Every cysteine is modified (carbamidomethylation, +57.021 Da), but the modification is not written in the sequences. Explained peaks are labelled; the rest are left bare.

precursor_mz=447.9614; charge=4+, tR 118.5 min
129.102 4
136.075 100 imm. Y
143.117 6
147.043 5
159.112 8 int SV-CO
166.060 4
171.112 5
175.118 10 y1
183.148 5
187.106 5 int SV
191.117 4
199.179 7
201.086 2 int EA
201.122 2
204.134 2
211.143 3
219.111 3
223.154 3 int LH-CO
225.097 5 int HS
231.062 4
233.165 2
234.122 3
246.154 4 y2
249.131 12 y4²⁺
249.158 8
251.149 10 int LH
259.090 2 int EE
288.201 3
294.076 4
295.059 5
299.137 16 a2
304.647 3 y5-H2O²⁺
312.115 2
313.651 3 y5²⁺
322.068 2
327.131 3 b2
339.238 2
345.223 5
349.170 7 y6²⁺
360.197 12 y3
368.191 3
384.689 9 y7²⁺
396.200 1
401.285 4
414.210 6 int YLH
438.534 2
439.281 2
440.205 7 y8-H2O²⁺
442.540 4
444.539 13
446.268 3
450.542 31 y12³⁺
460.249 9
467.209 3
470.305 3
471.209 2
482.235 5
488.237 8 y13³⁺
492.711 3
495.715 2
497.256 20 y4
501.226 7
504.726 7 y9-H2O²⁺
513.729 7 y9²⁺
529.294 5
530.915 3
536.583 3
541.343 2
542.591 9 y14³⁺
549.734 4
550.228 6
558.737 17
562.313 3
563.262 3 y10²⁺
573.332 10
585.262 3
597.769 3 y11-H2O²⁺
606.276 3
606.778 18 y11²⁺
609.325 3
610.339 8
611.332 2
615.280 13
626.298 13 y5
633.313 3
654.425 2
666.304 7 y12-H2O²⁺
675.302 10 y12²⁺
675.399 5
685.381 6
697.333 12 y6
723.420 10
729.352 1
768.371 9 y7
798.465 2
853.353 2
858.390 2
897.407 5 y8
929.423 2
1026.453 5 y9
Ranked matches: {"YYLHSVEEAAEHNAR": "very strong"}
PTMs: none | Theoretical neutral mass: 1787.8227 Da | Bond coverage: 14 of 14 | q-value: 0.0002 | Measured neutral mass: 1787.816 Da

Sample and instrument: The peptides come from proteins digested with trypsin. Spectra were acquired by HCD fragmentation; the instrument was Q Exactive.